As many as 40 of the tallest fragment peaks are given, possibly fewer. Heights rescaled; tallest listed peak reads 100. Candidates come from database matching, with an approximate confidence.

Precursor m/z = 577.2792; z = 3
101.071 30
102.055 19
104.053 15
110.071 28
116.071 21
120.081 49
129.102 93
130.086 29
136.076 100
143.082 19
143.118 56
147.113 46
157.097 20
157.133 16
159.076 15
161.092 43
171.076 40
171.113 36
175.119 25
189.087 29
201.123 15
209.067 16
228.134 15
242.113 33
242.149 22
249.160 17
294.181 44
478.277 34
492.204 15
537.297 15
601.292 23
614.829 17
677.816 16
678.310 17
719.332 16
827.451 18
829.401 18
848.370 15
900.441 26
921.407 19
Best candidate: TSAVQDDIAEYKDFK [90%]
Formula: C76H116N18O28 | Precursor error: -2.8 ppm | Intensity explained: 66% | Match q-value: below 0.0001 | Order not fixed by the main ion series: T1-S2, A3-I8, E10-Y11, K12-D13
Labelled peaks: y1 = 147.113, y2 = 294.181, y4 = 537.297, y6 = 829.401, y7 = 900.441, b2 = 189.087, y1-H2O = 129.102, y1-NH3 = 130.086, y11-NH3 2+ = 677.816, b2-H2O = 171.076, b3-H2O = 242.113, a2 = 161.092, internal-AV-CO = 143.118, internal-SA = 159.076, internal-AV = 171.113, internal-VQ = 228.134, imm Q = 101.071, imm E = 102.055, imm F = 120.081, imm Y = 136.076

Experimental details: The origin of the sample is Drosophila melanogaster. Digestion of the proteins employed trypsin. Note that the data were acquired on Q Exactive with HCD fragmentation.